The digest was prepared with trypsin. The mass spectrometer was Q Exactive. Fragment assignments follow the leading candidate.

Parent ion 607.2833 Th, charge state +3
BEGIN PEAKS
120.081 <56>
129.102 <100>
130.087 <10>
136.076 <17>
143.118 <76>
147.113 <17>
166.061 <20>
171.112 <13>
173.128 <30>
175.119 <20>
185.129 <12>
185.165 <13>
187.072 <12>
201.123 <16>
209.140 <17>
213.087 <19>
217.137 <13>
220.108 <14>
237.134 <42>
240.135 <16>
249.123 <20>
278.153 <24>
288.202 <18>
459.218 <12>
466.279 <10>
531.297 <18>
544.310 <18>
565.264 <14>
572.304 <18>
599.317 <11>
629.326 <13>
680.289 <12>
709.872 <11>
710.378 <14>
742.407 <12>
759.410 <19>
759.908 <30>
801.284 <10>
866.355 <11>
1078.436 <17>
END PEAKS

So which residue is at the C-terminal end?
That is lysine (K).

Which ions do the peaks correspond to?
[(147.113, "y1"), (278.153, "y2"), (565.264, "y5"), (680.289, "y6"), (866.355, "y8"), (1078.436, "y10"), (171.112, "b2"), (572.304, "b6"), (629.326, "b7"), (742.407, "b8"), (129.102, "y1-H2O"), (130.087, "y1-NH3"), (240.135, "b3-H2O"), (143.118, "a2"), (544.310, "a6")]

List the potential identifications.
- GISGEKGIPDADDATDMK: almost certain, 99%